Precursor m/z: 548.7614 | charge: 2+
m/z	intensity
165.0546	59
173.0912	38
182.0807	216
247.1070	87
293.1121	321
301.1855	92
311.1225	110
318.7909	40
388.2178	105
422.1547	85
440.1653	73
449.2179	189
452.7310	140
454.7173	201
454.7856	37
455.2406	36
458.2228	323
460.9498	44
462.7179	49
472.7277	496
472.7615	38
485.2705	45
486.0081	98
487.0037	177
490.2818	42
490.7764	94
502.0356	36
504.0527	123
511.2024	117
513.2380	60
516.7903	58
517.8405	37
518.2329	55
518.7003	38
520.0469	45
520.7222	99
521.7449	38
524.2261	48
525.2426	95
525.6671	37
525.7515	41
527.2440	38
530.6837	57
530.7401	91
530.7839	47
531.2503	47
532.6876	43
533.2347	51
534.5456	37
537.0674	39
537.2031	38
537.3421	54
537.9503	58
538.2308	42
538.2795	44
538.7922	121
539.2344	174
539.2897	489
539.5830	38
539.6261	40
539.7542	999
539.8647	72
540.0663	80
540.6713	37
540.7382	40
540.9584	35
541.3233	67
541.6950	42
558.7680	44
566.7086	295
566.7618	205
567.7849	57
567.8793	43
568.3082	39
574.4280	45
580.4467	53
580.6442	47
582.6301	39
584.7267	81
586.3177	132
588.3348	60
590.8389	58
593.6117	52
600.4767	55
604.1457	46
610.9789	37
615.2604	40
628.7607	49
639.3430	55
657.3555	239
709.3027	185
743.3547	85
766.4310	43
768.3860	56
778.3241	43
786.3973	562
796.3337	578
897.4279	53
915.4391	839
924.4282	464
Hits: {"ATKSPTAEEY": 0.99}
Molecular formula: C47H73N11O19; Precursor mass error: -0.2 ppm; Explained intensity: 52%; Protein: Adhesion G protein-coupled receptor F5 (ADGRF5, Q8IZF2); Location: 54-63; Precursor neutral mass: 1095.508 Da; Order not shown by the fragments: none
Peak assignments:
182.0807	y1 +Y
311.1225	y2 +E
440.1653	y3 +E
511.2024	y4 +A
709.3027	y6 +PT
796.3337	y7 +S
924.4282	y8 +K
462.7179	y8^2+
513.2380	y9^2+ +T
173.0912	b2 +AT
301.1855	b3 +K
388.2178	b4 +S
485.2705	b5 +P
586.3177	b6 +T
657.3555	b7 +A
786.3973	b8 +E
915.4391	b9 +E
458.2228	b9^2+
293.1121	y2-H2O
422.1547	y3-H2O
778.3241	y7-H2O
568.3082	b6-H2O
639.3430	b7-H2O
768.3860	b8-H2O
897.4279	b9-H2O
449.2179	b9-H2O^2+
539.7542	precursor-H2O^2+

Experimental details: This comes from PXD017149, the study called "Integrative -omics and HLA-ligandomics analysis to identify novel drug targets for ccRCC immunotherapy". Species of origin: Homo sapiens. Sample details: material: tumor tissue; clinical group: clear cell renal cell carcinoma; extract: HLA class I peptides (W6/32 immunoprecipitation). There was no protease digestion in this experiment. Mass spectrometer: LTQ Orbitrap. Fragmentation method: CID.